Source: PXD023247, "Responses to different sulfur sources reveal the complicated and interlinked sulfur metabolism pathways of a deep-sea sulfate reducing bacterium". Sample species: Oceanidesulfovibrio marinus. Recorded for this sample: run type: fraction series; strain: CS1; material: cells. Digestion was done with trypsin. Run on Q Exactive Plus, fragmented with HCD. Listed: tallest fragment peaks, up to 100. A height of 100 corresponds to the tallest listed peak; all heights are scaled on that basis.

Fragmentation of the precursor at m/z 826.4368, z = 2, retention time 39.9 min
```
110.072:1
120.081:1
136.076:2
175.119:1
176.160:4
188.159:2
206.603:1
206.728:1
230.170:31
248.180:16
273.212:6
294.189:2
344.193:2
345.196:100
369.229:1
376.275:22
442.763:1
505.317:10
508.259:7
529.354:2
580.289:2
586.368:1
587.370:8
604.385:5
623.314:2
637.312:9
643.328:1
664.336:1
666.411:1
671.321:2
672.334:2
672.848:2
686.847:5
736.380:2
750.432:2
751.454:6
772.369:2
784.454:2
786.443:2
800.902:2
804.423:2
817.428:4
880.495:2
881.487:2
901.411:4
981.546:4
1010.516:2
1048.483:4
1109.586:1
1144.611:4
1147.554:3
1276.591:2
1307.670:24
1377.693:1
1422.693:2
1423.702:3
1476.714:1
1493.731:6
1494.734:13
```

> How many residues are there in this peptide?
9 amino acid residues.

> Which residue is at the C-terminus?
K, that is, lysine.

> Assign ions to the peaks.
mz,ion
376.275,y1
505.317,y2
604.385,y3
751.454,y4
880.495,y5
981.546,y6
1144.611,y7
1307.670,y8
345.196,b1
508.259,b2
671.321,b3
772.369,b4
901.411,b5
1048.483,b6
1147.554,b7
1276.591,b8
643.328,a3
817.428,p-18(2+)
120.081,Imm-F
136.076,Imm-Y
230.170,intact tag

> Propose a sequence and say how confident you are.
  [TMT6plex]-N[Deamidated]YYTEFVEK[TMT6plex]: 99%

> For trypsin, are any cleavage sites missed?
No, none.

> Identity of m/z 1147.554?
The signal at m/z 1147.554 is annotated b7: the first 7 residues (NYYTEFV), charge 1+.

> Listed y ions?
y1, y2, y3, y4, y5, y6, y7 and y8.

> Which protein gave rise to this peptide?
Hydroxylamine reductase (priS, A0ABX6NGL5), residues 412 to 420 (shared; other genes: 1).